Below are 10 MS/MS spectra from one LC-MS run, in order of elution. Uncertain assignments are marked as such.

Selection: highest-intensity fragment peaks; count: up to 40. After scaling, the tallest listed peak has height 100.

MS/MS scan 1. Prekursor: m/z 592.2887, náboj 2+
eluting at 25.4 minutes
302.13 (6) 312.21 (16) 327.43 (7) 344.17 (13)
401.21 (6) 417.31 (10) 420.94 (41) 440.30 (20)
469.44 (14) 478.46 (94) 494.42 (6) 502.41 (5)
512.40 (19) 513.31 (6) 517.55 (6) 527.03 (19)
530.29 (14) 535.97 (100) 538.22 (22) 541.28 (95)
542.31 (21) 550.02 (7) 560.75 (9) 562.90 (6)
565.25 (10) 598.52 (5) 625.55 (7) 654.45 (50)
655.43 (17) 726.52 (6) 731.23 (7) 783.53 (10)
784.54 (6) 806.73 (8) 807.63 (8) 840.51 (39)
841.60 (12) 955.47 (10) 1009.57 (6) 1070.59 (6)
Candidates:
1) LN[+0.9840]N[+0.9840]GEITQHR (prob. 0.99)
Molecular formula: C48H78N16O19
Backbone bonds with an ion: 9 of 9
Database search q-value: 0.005
Precursor neutral mass: 1182.563 Da
Ions assigned:
  535.97 y9++
  541.28 y4
  478.46 y8++
  654.45 y5
  420.94 y7++
  840.51 y7
  542.31 y4 M+1
  440.30 y3
  527.03 y9-H2O++
  655.43 y5 M+1
  312.21 y2
  530.29 b5
  469.44 y8-H2O++
  344.17 b3
  841.60 y7 M+1
  955.47 y8
  783.53 y6
  784.54 y6 M+1
  401.21 b4
  1070.59 y9
  1009.57 b9
  726.52 b7-H2O

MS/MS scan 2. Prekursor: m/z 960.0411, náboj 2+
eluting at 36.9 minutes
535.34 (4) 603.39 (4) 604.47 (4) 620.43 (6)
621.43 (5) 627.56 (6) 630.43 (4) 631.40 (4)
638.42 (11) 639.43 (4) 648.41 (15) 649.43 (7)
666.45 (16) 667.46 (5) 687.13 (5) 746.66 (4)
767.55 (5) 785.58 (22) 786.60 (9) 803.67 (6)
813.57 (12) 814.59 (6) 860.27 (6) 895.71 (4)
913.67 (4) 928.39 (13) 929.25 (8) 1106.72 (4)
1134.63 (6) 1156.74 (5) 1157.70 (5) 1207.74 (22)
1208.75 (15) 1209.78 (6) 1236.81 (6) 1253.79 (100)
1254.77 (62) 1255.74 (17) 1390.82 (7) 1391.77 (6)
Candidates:
1) LSINTHPS[+27.9949]QKPLSITVR (prob. 0.80)
Precursor neutral mass: 1918.068 Da
Ions assigned:
  1253.79 y11
  1254.77 y11 M+1
  785.58 y7
  666.45 b6
  648.41 b6-H2O
  638.42 a6
  786.60 y7 M+1
  1390.82 y12
  1236.81 y11-NH3
  803.67 y14++
  860.27 y15++
  1391.77 y12 M+1
  1134.63 b10
  627.56 y11++
  1156.74 y10
  767.55 y7-H2O
  667.46 b6 M+1
  1157.70 y10 M+1
  913.67 y8
  1106.72 a10
  895.71 y8-H2O

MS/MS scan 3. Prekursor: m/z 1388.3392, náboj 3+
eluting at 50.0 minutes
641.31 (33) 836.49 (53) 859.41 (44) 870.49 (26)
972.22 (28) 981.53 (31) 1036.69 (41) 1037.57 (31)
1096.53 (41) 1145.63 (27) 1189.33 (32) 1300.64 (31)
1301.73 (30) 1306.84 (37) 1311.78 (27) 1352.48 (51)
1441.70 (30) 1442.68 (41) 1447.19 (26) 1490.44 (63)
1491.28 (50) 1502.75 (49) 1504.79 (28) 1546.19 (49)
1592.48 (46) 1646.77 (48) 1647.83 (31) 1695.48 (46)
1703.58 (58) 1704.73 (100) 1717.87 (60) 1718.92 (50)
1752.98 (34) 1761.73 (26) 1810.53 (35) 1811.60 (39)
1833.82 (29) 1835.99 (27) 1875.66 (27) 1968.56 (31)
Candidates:
1) VQWKVDNALQSGNSQESVTEQ[+0.9840]DSKDSTYSLSSTLTLSK picked at isotope +1 (prob. 0.50)
2) VQWKVDN[+0.9840]ALQSGNSQESVTEQ[+0.9840]DSKDSTYSLSSTLTLSK (prob. 0.15)
The 1 Da shift has two readings: isotope or deamidation.
Precursor neutral mass: 4161.996 Da (M+1 peak)
Ions assigned, taking the likeliest candidate:
  1490.44 y28++
  1717.87 y16
  1703.58 y32++
  836.49 y8
  1718.92 y16 M+1
  1502.75 y14
  1646.77 y31++
  859.41 y16++
  1096.53 y20++
  1036.69 b19++ or y10
  641.31 b5
  1189.33 y22++
  1300.64 y12
  981.53 y18++
  1301.73 y12 M+1
  1447.19 y27++
  1761.73 y33++
  870.49 b7

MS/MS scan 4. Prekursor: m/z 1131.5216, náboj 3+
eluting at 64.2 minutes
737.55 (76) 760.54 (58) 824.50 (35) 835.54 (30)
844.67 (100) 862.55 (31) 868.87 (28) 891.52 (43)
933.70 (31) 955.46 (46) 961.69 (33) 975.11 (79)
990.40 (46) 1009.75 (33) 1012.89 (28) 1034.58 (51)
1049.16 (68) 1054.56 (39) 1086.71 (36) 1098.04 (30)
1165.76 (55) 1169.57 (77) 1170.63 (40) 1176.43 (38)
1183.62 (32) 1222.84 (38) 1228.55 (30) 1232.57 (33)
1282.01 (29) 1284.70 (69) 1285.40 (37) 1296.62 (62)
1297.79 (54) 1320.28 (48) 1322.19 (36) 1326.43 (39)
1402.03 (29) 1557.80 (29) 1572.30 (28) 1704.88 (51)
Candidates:
1) GRFPLYNLGFGHN[+0.9840]VDFNFLEVMSM[+15.9949]ENN[+0.9840]GR (prob. 0.45)
2) GRFPLYNLGFGHNVDFN[+0.9840]FLEVMSM[+15.9949]ENN[+0.9840]GR (prob. 0.10)
3) GRFPLYNLGFGHN[+0.9840]VDFNFLEVMSM[+15.9949]EN[+0.9840]NGR (prob. 0.10)
4) GRFPLYN[+0.9840]LGFGHNVDFNFLEVMSM[+15.9949]ENN[+0.9840]GR (prob. 0.10)
Positional isomers that this scan does not fully resolve.
Precursor neutral mass: 3391.543 Da
Ions assigned, taking the likeliest candidate:
  737.55 y6 or b19+++
  1049.16 b18++
  1296.62 y11
  1165.76 b10
  1297.79 y11 M+1
  1704.88 y14
  955.46 y8
  1054.56 y9
  1222.84 b11
  1285.40 b22++
  824.50 y7
  961.69 b8
  1183.62 y10
  1402.03 b24++
  1557.80 y13
  1572.30 b27-H2O++

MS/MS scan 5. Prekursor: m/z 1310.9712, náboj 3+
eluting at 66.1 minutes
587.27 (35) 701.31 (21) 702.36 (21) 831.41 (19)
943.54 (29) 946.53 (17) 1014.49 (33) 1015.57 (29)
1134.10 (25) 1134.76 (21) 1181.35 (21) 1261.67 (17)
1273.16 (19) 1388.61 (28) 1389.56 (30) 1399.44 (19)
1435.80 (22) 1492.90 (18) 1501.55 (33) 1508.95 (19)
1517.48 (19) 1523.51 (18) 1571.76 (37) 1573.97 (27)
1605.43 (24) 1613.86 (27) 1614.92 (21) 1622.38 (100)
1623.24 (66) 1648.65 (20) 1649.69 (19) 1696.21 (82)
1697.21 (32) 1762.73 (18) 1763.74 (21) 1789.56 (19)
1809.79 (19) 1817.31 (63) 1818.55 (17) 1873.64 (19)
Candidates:
1) NAIGGKFPLYNLGFGN[+0.9840]NLNYNFLENMALENHGFAR (prob. 0.50)
2) NAIGGKFPLYNLGFGNNLNYN[+0.9840]FLENMALENHGFAR (prob. 0.10)
3) NAIGGKFPLYNLGFGNN[+0.9840]LNYNFLENMALENHGFAR (prob. 0.10)
4) NAIGGKFPLYN[+0.9840]LGFGNNLNYNFLENMALENHGFAR (prob. 0.10)
Positional isomers that this scan does not fully resolve.
Precursor neutral mass: 3929.892 Da
Ions assigned, taking the likeliest candidate:
  1622.38 y28++
  1696.21 y29++
  1817.31 y32++
  587.27 y5
  1014.49 y9
  1501.55 y13
  1389.56 y12 M+1
  943.54 y8
  1388.61 y12
  1573.97 y27++
  1134.10 y19++
  1435.80 y25++
  1763.74 y15 M+1
  701.31 y6
  1648.65 y14
  1873.64 y33++
  1517.48 y26++
  1649.69 y14 M+1
  1273.16 y34+++
  1492.90 b14
  1762.73 y15
  946.53 b18++

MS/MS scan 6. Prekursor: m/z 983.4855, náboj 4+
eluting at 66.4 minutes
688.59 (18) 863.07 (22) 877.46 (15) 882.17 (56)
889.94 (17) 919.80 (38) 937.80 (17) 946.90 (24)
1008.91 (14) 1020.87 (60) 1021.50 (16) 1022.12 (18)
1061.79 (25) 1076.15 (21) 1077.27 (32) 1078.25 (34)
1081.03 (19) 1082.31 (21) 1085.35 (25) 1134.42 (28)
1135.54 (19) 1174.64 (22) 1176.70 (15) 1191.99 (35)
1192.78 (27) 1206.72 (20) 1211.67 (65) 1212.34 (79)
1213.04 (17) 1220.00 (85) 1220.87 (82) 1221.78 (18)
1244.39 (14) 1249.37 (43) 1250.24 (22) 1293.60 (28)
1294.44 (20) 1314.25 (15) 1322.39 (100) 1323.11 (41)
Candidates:
1) NAIGGKFPLYNLGFGNN[+0.9840]LNYNFLENMALENHGFAR (prob. 0.25)
2) NAIGGKFPLYNLGFGNNLN[+0.9840]YNFLENMALENHGFAR (prob. 0.15)
3) NAIGGKFPLYNLGFGN[+0.9840]NLNYNFLENMALENHGFAR (prob. 0.15)
4) NAIGGKFPLYNLGFGNNLNYN[+0.9840]FLENMALENHGFAR (prob. 0.10)
Positional isomers that this scan does not fully resolve.
Precursor neutral mass: 3929.913 Da
Ions assigned, taking the likeliest candidate:
  1322.39 y23++
  1220.00 y21++
  1020.87 y17++
  882.17 y15++ or y23+++
  1249.37 y33+++
  919.80 y24+++
  1191.99 y20++
  1077.27 y18++
  1134.42 y19++
  1293.60 y22++
  1085.35 b20++
  946.90 b18++
  863.07 y22+++
  1206.72 b22-H2O++
  889.94 b17++

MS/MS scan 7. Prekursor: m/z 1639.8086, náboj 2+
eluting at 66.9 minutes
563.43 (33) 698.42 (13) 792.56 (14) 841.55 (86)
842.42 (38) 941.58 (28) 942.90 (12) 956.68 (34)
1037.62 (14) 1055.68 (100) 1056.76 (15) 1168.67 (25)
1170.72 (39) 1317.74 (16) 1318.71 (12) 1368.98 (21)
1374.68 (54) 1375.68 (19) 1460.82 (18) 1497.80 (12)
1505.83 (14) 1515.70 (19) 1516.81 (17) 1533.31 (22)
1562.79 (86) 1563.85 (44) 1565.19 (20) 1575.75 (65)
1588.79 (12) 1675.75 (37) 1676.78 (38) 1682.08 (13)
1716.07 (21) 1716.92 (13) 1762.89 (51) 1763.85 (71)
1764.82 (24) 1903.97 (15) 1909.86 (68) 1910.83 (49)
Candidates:
1) NVKENIQDNISLFSLGMGFDVDYDFLKR picked at isotope +1 (prob. 0.65)
2) NVKENIQDN[+0.9840]ISLFSLGMGFDVDYDFLKR (prob. 0.30)
The 1 Da shift has two readings: isotope or deamidation.
Precursor neutral mass: 3277.603 Da (M+1 peak)
Ions assigned, taking the likeliest candidate:
  1055.68 y8 or b9
  841.55 y6
  1562.79 y13
  1909.86 y16
  1374.68 y11
  1762.89 y15
  1910.83 y16 M+1
  1563.85 y13 M+1
  1170.72 y9
  1676.78 y14 M+1
  842.42 y6 M+1
  1675.75 y14
  956.68 y7
  563.43 y4
  941.58 b8
  1168.67 b10
  1716.07 b15
  1368.98 b12
  1515.70 b13
  1375.68 y11 M+1
  1516.81 b13 M+1
  1317.74 y10
  1903.97 b17
  1037.62 b9-H2O or y8-H2O
  1505.83 y12
  698.42 b6
  1716.92 b15 M+1
  1318.71 y10 M+1
  1497.80 b13-H2O

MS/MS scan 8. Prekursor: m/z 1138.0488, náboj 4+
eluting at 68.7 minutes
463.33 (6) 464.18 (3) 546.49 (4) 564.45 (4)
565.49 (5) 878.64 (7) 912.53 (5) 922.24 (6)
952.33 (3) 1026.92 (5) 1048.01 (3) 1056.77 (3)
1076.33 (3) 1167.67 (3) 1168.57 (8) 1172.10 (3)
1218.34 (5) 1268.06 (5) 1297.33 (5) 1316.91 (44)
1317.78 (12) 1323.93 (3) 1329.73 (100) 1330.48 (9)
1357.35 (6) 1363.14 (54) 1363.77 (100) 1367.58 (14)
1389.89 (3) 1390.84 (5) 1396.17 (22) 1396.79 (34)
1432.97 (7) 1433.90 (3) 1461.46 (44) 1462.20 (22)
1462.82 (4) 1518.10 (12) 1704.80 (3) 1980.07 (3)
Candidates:
1) HLIVTPSGC[+47.9847]GEQNMIGMTPTVIAVHYLDETEQWEKFGLEK (prob. 0.35)
Precursor neutral mass: 4548.166 Da
Ions assigned:
  1329.73 y35+++
  1363.14 y36+++
  1461.46 y25++
  1316.91 y22++
  1396.17 y37+++
  1367.58 b13-NH3 or y23++
  1518.10 y26++
  1432.97 y24++
  463.33 b4
  1390.84 b26-H2O++
  564.45 b5
  546.49 b5-H2O
  1172.10 b32+++
  1704.80 y29++
  1076.33 y17++

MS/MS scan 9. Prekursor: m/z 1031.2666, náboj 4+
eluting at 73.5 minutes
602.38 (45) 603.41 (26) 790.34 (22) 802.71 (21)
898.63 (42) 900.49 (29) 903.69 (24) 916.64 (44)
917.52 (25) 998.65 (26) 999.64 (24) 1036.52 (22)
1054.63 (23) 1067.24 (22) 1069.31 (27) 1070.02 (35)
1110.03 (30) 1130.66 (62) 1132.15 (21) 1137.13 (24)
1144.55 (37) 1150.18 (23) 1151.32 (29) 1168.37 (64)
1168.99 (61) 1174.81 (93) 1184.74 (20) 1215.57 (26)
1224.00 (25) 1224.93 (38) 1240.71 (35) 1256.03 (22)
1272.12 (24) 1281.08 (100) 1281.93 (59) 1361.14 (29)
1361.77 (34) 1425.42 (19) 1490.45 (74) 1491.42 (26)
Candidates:
1) NNNEKDMALTAFVLISLQ[+0.9840]EAKDIC[+57.0215]EEQVNSLPGSITK picked at isotope +1 (prob. 0.20)
2) N[+0.9840]NNEKDMALTAFVLISLQEAKDIC[+57.0215]EEQVNSLPGSITK picked at isotope +1 (prob. 0.15)
3) NNNEKDMALTAFVLISLQ[+0.9840]EAKDIC[+57.0215]EEQVN[+0.9840]SLPGSITK (prob. 0.10)
4) NNNEKDMALTAFVLISLQ[+0.9840]EAKDIC[+57.0215]EEQ[+0.9840]VNSLPGSITK (prob. 0.10)
Precursor neutral mass: 4121.037 Da (M+1 peak)
Ions assigned, taking the likeliest candidate:
  1281.08 y23++ or b23++
  1174.81 y32+++
  602.38 y6
  916.64 y9
  1361.14 b24++
  900.49 b8-NH3
  1069.31 b28+++ or y29+++
  998.65 y10-NH3
  1224.00 y22++ or b22++
  1036.52 b27+++
  1067.24 b19++
  802.71 y8
  1425.42 b25++

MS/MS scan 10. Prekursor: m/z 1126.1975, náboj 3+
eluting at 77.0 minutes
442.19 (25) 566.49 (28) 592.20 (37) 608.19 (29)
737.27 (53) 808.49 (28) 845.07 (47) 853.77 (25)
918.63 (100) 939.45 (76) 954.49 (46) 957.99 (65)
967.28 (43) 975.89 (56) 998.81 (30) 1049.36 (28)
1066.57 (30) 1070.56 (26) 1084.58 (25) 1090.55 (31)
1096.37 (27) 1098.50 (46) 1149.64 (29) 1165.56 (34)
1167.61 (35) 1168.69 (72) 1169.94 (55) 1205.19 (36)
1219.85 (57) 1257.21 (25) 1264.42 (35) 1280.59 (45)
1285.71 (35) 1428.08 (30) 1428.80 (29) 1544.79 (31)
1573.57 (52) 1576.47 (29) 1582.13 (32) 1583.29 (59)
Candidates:
1) GRFPLYNLGFGHNVDFN[+0.9840]FLEVMSMENN[+0.9840]GR (prob. 0.40)
2) GRFPLYN[+0.9840]LGFGHNVDFNFLEVMSMENN[+0.9840]GR (prob. 0.15)
3) GRFPLYNLGFGHN[+0.9840]VDFNFLEVMSMENN[+0.9840]GR (prob. 0.10)
4) GRFPLYNLGFGHNVDFNFLEVMSMEN[+0.9840]NGR picked at isotope +1 (prob. 0.05)
Precursor neutral mass: 3375.571 Da
Ions assigned, taking the likeliest candidate:
  939.45 y8
  1219.85 b21++
  975.89 b17++
  1169.94 b20++
  1573.57 b27++
  1280.59 y11
  1167.61 y10
  1165.56 b10
  1582.13 y27++
  1149.64 y10-H2O
  1049.36 b18++ or b27+++
  808.49 y7

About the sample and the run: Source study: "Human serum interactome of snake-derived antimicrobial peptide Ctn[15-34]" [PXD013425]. Species: Homo sapiens. The digesting enzyme was trypsin. Note that the data were acquired on LTQ Orbitrap Velos with CID fragmentation. Low-resolution MS/MS; allow 0.5 m/z on fragment masses.